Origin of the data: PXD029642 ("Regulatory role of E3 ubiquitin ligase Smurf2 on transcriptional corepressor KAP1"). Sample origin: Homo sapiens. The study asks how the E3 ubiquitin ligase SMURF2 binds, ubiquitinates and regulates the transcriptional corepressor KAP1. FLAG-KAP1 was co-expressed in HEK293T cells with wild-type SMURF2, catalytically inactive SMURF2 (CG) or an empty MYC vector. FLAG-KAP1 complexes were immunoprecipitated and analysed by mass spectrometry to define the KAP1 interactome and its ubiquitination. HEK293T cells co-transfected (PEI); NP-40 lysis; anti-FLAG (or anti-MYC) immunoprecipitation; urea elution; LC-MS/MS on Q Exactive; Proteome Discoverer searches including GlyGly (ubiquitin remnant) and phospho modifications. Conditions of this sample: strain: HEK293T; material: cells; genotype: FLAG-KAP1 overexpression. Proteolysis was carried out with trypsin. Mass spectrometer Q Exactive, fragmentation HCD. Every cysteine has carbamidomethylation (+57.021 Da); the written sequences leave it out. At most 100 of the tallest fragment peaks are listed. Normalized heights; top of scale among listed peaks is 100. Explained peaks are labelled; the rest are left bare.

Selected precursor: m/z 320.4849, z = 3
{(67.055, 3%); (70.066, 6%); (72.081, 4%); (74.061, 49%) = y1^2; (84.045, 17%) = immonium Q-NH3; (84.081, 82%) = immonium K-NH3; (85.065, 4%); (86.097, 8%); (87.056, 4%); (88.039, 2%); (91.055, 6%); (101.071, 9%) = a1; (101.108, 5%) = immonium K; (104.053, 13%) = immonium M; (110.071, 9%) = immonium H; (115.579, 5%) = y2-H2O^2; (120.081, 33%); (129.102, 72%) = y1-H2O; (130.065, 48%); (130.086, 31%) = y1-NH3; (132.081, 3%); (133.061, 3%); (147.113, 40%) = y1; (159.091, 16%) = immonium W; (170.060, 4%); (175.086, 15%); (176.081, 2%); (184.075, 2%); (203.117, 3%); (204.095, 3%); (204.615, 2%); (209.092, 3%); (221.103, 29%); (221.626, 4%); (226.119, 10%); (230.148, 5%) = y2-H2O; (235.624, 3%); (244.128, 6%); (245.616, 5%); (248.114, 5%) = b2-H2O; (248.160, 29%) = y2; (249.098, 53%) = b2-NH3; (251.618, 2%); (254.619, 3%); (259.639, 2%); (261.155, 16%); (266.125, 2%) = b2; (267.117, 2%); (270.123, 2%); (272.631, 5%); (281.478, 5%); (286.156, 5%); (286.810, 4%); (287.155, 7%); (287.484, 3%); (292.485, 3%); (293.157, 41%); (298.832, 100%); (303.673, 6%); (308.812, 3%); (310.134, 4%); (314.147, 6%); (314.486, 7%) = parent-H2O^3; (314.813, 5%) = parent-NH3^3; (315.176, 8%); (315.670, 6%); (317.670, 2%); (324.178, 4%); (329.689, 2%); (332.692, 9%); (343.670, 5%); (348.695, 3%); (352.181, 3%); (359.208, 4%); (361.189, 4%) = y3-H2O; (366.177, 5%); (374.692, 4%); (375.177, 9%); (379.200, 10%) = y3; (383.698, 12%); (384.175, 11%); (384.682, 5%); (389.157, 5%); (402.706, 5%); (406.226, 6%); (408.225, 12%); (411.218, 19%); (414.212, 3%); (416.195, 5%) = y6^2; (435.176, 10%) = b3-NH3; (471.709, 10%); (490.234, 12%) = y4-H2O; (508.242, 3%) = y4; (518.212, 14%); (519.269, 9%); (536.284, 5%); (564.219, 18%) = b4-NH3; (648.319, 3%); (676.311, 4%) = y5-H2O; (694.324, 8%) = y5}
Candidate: QHWT(fo)MTK
Assignment confidence: highly likely
PTMs: formylation on T4; Chemical formula: C42H62N12O12S; Precursor mass error: -0.2 ppm; Explained intensity: 46%; Cleavages seen: 6 of 6; Protein match: Transcription intermediary factor 1-beta (TRIM28, Q13263); Taxon: Homo sapiens; Observed mass: 958.433 Da; Order taken from the database: none